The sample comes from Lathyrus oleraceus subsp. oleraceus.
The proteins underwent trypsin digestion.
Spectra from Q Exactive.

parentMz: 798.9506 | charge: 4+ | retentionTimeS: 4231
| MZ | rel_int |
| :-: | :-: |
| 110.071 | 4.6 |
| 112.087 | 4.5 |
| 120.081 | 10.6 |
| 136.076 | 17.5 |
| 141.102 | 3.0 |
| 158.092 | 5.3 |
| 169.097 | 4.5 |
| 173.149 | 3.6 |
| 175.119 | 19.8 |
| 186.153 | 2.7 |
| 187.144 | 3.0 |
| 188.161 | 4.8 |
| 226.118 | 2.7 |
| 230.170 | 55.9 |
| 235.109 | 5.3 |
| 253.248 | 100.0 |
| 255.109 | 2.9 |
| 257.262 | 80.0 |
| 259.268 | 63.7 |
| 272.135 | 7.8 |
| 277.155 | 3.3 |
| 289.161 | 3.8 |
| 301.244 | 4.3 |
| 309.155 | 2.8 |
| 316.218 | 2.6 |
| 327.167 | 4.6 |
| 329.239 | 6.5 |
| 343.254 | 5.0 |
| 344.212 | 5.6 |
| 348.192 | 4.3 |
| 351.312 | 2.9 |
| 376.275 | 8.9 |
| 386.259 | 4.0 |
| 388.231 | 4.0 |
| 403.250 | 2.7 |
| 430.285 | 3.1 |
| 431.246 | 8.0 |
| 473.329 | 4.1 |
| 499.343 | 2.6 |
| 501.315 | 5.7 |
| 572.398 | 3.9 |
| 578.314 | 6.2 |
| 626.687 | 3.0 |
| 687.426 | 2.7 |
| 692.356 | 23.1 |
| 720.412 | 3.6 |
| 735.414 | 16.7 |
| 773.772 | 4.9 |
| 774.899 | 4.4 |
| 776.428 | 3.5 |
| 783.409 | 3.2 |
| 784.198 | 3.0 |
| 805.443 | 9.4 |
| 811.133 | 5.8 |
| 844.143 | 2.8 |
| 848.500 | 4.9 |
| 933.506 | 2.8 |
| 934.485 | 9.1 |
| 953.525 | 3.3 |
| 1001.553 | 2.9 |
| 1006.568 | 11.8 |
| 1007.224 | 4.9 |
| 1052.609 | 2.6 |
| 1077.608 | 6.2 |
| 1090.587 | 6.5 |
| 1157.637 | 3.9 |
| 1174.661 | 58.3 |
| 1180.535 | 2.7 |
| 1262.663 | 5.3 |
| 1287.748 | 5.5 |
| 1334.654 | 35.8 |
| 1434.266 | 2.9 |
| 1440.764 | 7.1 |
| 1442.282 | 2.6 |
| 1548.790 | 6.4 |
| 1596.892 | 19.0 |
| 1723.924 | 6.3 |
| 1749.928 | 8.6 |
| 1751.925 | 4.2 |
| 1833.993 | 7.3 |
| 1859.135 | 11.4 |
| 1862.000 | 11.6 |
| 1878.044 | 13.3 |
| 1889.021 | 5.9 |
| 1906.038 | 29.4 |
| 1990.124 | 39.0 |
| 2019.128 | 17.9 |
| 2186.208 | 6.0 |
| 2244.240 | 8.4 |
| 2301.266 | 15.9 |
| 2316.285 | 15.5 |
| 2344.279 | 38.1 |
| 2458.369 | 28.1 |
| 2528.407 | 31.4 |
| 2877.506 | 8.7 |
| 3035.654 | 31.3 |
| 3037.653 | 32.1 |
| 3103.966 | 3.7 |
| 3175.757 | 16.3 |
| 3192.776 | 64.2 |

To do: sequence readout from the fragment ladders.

Precursor neutral mass is 3191.773 Da (m/z 798.9506, charge state 4+).

y series, read from the C-terminus, starting from water plus a proton (19.018):
y1 175.119: +156.101 = R
y2 289.161: +114.042 = N
y3 388.231: +99.070 = V
y4 501.315: +113.084 = L/I
y6 735.414: +234.099 = perhaps A + Y, or F + S, or H + P (order unknown)
y7 848.500: +113.086 = L/I
y9 1006.568: +158.068 = perhaps A + S, or G + T (order unknown)
y10 1077.608: +71.040 = A
y11 1174.661: +97.053 = P
y12 1287.748: +113.087 = L/I
y? 1859.135: +571.387 = a gap that this step does not resolve
How far from the last y ion to MH+? 1333.65 = a gap that this step does not resolve

The b ions, taken from the N-terminus, build up from a proton (1.007):
b1 344.212: +343.205 = N with the terminal +229.16
b2 431.246: +87.034 = S
b3 578.314: +147.068 = F
b4 692.356: +114.042 = N
b5 805.443: +113.087 = L/I
b6 934.485: +129.042 = E
b7 1090.587: +156.102 = R
b9 1334.654: +244.067 = perhaps D + E (order unknown)
b11 1548.790: +214.136 = perhaps L/I + T (order unknown)
b12 1906.038: +357.248 = K(+229.16)
b13 2019.128: +113.090 = L/I
b? 2244.240: +225.112 = perhaps P + Q (order unknown)
b? 2458.369: +214.129 = perhaps L/I + T (order unknown)

Across the two ladders, b 2244.240 to the complement of y 1006.568: 57.02 = G
Across the two ladders, b 2244.240 to the complement of y 848.500: 101.05 = T

Reading, N- to C-terminus: (tmt)-NSFNLER[244.067 Da][214.136 Da]K(tmt)LPAGTL[234.099 Da]LVNR (unresolved stretches are given as masses). I and L are not distinguished.

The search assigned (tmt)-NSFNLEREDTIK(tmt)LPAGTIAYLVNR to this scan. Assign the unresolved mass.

Gap 244.067 -> ED (244.070)
Gap 214.136 -> TI (214.132)
Gap 234.099 -> AY (234.100)
Calculated mass 3191.771 Da; observed 3191.773 Da.

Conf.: very high, 99%
Matched peaks: 175.119 y1, 289.161 y2, 388.231 y3, 501.315 y4, 735.414 y6, 848.500 y7, 1006.568 y9, 1077.608 y10, 1174.661 y11, 1287.748 y12, 1859.135 y15, 344.212 b1, 431.246 b2, 578.314 b3, 692.356 b4, 805.443 b5, 934.485 b6, 1090.587 b7, 1334.654 b9, 1548.790 b11, 774.899 b11++, 1906.038 b12, 953.525 b12++, 2019.128 b13, 2244.240 b16, 2458.369 b18, 158.092 y1-NH3, 272.135 y2-NH3, 1157.637 y11-NH3, 1889.021 b12-NH3, 1001.553 b13-NH3++, 316.218 a1, 403.250 a2, 1878.044 a12, 1596.892 parent++, 3192.776 parent, 226.118 internal PAG, 327.167 internal PAGT, 348.192 internal IAY, 572.398 internal TIK(tmt), 687.426 internal DTIK(tmt), 112.087 imm(R-NH3), 120.081 imm(F), 136.076 imm(Y), 230.170 cleaved tag